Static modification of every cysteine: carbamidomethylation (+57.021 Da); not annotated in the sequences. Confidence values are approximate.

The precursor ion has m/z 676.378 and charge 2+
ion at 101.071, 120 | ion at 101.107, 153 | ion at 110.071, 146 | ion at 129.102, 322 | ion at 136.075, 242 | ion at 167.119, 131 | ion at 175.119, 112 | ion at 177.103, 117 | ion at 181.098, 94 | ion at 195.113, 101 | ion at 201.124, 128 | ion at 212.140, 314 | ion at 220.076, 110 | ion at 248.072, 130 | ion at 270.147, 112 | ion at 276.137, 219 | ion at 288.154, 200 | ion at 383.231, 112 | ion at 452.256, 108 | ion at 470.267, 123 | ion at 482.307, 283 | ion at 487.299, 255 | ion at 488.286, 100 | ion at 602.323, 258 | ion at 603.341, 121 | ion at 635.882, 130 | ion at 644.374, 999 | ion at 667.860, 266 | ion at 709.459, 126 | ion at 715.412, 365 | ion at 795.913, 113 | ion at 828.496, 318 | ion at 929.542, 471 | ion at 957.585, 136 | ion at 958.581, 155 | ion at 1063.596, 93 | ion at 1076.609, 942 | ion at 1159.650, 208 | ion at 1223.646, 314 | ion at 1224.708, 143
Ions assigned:
ion	m/z
y1	175.119
y4	487.299
y5	602.323
y6	715.412
y7	828.496
y8	929.542
y9	1076.609
y10	1223.646
b2	276.137
b9	1063.596
y4-NH3	470.267
y10-CH4SO	1159.650
b2-CH4SO	212.140
a1	101.107
precursor-CH4SO++	644.374
precursor-NH3++	667.860
Peptide candidates:
- KM[+15.9949]FTLLDVVNR, 99%
Mods: oxidation on M2
Calculated monoisotopic mass: 1350.7330 Da
Protein match: Chondroitin sulfate proteoglycan 4 (CSPG4, Q6UVK1)
Location: 492-502
Taxon: Homo sapiens
Order not fixed by the main ion series: none

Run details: organism=Homo sapiens. Digestion protease: trypsin. These are HCD spectra.